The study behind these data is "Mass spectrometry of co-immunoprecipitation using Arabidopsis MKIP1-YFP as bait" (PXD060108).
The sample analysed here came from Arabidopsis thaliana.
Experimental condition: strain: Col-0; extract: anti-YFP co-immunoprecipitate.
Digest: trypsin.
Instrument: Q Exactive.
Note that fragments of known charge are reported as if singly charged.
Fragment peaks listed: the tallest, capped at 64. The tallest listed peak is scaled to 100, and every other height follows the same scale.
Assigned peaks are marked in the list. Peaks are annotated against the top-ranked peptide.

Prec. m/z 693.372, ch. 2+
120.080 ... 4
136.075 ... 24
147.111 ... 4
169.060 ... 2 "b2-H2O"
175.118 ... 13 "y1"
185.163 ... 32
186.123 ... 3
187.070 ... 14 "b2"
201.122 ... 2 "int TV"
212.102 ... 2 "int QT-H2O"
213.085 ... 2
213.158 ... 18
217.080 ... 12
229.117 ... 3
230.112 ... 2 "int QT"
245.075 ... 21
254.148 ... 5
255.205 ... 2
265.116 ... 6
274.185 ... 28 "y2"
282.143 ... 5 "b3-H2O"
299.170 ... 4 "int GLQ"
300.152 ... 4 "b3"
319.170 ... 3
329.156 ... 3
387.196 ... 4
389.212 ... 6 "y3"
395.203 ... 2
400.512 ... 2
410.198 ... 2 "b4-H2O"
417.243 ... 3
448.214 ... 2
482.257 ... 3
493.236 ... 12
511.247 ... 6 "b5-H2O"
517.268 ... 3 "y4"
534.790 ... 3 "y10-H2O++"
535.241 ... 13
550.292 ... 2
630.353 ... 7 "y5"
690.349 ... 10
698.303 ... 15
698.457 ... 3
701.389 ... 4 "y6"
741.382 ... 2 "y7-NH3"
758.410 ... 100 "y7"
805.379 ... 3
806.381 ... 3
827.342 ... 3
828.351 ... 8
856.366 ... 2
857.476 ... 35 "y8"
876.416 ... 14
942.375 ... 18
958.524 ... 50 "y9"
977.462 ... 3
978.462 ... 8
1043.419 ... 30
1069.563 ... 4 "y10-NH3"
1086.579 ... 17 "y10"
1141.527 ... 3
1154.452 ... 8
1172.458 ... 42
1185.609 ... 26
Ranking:
  EGLQTVGALQDVR (confidence 99%)
Molecular formula: C58H100N18O21 | Share of listed intensity explained: 45% | Stretches of unproven order: E1-G2